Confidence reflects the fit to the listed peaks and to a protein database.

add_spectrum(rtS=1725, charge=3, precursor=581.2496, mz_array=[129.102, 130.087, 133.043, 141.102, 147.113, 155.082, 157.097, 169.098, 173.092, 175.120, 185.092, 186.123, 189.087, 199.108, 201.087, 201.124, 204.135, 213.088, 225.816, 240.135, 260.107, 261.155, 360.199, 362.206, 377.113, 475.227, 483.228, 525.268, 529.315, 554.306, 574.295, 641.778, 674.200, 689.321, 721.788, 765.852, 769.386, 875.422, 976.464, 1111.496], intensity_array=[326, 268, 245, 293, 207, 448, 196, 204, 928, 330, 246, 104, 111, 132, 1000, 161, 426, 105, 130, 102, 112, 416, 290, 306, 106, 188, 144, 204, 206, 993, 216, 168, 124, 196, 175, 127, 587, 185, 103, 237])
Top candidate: none found

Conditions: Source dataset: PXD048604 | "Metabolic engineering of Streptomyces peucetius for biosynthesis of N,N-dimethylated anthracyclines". The sample is from Streptomyces peucetius subsp. caesius. Digest: trypsin. Mass spectrometer Q Exactive HF, fragmentation HCD.